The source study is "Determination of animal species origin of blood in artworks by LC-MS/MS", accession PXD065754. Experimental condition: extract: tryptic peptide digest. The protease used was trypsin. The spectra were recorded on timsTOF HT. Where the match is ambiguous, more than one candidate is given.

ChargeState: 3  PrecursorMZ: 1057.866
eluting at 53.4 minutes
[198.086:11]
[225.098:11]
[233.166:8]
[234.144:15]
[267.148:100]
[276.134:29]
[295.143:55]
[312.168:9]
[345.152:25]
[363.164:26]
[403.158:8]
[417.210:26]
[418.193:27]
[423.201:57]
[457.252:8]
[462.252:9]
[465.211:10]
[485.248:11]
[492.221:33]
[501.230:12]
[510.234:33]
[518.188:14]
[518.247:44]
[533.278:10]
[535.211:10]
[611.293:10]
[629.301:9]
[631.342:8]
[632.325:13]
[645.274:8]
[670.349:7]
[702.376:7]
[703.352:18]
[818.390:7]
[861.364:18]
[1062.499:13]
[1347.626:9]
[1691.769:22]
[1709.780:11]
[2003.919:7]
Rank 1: FLSHC[Carbamidomethyl]LLVTLAC[Carbamidomethyl]HHPAEFTPAVHASLDK, 60%
Peaks accounted for: 233.166 a2; 267.148 y5++; 457.252 a4; 462.252 y4; 485.248 b4; 645.274 b5; 670.349 y6